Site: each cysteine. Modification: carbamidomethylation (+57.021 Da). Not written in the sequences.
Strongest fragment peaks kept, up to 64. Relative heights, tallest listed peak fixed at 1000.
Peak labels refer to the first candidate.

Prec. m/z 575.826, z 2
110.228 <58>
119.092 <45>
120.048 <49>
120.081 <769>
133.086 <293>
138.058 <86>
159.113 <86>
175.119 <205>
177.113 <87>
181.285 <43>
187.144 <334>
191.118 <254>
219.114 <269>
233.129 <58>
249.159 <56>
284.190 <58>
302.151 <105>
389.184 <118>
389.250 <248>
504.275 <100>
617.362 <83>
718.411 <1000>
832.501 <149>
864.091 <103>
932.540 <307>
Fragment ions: y1 (175.119); y3 (389.250); y4 (504.275); y5 (617.362); y6 (718.411); y8 (932.540); b2 (219.114); b3-H2O (302.151); a2 (191.118); imm(F) (120.081)
Shortlist:
  FATITLDTLR	high
Modifications: none
Elemental formula: C52H87N13O16
Monoisotopic mass: 1149.6394 Da
Explained intensity: 67%
Bonds covered: 6 of 9
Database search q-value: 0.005
Species: Acanthamoeba castellanii

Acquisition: The origin of the sample is Acanthamoeba castellanii str. Neff. Sample conditions: strain: Neff; material: purified mature cyst walls. Digestion was done with trypsin.